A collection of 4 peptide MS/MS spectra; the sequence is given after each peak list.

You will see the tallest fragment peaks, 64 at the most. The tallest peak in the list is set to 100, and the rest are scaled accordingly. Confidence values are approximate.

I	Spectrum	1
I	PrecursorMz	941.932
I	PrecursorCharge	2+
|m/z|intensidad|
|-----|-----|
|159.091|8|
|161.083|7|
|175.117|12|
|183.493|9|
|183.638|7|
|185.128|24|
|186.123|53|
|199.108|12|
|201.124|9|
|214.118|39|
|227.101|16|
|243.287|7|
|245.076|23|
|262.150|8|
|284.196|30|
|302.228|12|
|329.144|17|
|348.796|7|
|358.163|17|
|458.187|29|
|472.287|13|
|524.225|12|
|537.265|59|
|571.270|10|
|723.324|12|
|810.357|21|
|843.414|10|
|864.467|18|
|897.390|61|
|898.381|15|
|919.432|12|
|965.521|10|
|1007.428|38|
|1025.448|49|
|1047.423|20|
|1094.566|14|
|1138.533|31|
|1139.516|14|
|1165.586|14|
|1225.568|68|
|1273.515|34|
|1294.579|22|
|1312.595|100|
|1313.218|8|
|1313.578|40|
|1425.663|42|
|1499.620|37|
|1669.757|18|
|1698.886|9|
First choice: NVDELSSLQSSADTSSSR
ID confidence: secure
Marked peaks:
ion	m/z
y13	1312.60
y12	1225.57
y9	897.39
y5	537.27
a2	186.12
y10	1025.45
b2	214.12
y10-H2O	1007.43
y11	1138.53
b4	458.19
DE internal	245.08
y13-H2O	1294.58
y8	810.36
y16	1669.76
b3	329.14
y7	723.32
y1	175.12
b5	571.27
LS internal	201.12
y2	262.15

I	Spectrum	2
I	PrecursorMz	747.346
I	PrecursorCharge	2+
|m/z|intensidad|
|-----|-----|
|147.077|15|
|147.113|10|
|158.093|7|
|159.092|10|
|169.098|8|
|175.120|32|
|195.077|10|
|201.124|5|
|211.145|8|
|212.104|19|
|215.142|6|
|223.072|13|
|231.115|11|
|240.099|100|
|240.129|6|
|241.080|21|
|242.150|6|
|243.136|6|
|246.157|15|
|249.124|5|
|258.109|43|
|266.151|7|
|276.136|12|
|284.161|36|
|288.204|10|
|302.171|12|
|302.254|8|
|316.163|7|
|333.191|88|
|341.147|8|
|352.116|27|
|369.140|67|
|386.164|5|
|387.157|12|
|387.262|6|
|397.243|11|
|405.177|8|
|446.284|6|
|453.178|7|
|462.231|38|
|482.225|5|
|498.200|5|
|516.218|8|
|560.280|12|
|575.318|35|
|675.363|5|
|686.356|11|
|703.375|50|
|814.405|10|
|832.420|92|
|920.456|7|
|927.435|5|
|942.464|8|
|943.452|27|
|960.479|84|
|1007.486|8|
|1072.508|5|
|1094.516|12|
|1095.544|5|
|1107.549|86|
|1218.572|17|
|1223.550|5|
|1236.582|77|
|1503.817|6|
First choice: EQEFQEQLESAR
ID confidence: secure
Marked peaks:
ion	m/z
b2-H2O	240.10
y7	832.42
y3	333.19
y9	1107.55
y8	960.48
y10	1236.58
b3-H2O	369.14
y6	703.38
b2	258.11
y4	462.23
y5	575.32
y1	175.12
y8-NH3	943.45
b2-NH3	241.08
y10-H2O	1218.57
y2	246.16
b3	387.16
FQ internal	276.14
y6-NH3	686.36
y7-H2O	814.41
b4-H2O	516.22
y8-H2O	942.46
QEF internal	405.18
y1-NH3	158.09
y3-NH3	316.16
LE-CO internal	215.14
LE internal	243.14
QL internal	242.15

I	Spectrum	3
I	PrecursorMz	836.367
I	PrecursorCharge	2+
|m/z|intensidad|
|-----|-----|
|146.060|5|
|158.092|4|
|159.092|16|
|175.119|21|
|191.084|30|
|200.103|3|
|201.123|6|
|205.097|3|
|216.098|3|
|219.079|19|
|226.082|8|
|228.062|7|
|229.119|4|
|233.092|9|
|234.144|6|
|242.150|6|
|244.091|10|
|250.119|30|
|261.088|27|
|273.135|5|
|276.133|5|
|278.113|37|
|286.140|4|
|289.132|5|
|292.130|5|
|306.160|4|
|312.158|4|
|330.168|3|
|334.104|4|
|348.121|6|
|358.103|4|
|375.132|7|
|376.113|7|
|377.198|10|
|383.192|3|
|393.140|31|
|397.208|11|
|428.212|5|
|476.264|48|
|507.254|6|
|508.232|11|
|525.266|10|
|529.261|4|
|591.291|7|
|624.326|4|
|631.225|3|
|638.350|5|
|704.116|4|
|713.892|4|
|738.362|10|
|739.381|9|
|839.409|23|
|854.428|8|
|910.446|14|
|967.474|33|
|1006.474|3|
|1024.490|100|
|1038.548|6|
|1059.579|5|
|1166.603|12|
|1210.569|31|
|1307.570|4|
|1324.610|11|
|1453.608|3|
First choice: SMENWGGATFDVAMR
ID confidence: secure
Marked peaks:
ion	m/z
y10	1024.49
y4	476.26
y9	967.47
y11	1210.57
a2	191.08
y7	839.41
y1	175.12
b2	219.08
immonium W	159.09
y8	910.45
y12	1324.61
EN internal	244.09
y3	377.20
y6	738.36
EN-H2O internal	226.08
y5	591.29
MEN internal	375.13
b3	348.12
y2-NH3	289.13
y1-NH3	158.09
DVA internal	286.14
y2	306.16
b5-NH3	631.23
y10-H2O	1006.47
EN-CO internal	216.10

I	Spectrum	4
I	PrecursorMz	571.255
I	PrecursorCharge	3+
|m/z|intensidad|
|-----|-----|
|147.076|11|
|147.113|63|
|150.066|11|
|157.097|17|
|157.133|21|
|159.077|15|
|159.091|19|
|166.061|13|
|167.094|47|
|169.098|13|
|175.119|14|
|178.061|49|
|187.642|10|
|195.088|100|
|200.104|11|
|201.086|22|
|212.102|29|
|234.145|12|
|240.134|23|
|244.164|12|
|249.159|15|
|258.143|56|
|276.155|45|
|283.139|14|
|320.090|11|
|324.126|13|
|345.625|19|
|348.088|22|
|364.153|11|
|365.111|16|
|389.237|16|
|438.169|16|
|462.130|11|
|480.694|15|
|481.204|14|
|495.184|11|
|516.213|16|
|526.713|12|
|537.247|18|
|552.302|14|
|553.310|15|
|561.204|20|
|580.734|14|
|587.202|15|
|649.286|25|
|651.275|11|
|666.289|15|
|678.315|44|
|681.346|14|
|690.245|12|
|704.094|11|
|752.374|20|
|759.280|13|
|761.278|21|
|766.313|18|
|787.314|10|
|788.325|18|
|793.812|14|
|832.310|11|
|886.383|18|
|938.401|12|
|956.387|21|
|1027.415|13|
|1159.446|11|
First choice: GHENVEAAQAEYIEK and an aluminium ion in place of three protons (+23.958 Da), position not fixed by the fragments
ID confidence: probable
Marked peaks:
ion	m/z
b2	195.09
y1	147.11
y2-H2O	258.14
a2	167.09
y2	276.16
EA internal	201.09
b3	348.09
b7	761.28
y6	752.37
b5	561.20
b6²⁺	345.63
b10²⁺	516.21
y3	389.24
b9²⁺	480.69
y5	681.35
b11²⁺	580.73
y4	552.30
b6	690.25
b8	832.31
b4	462.13
AEY internal	364.15
AQ internal	200.10
a3	320.09

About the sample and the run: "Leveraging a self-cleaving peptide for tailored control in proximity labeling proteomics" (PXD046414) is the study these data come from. The specimen is from Homo sapiens. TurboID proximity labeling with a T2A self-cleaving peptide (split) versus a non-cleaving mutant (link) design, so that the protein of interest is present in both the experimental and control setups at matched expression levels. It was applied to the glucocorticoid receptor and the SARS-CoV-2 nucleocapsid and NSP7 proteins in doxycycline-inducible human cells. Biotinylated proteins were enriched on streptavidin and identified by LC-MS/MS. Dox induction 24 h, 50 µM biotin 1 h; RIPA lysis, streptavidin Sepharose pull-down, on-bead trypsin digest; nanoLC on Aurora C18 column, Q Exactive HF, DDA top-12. The proteins were cleaved with trypsin. Recorded on Q Exactive HF. Fragment m/z values are singly charged equivalents where a charge could be assigned, and as recorded otherwise.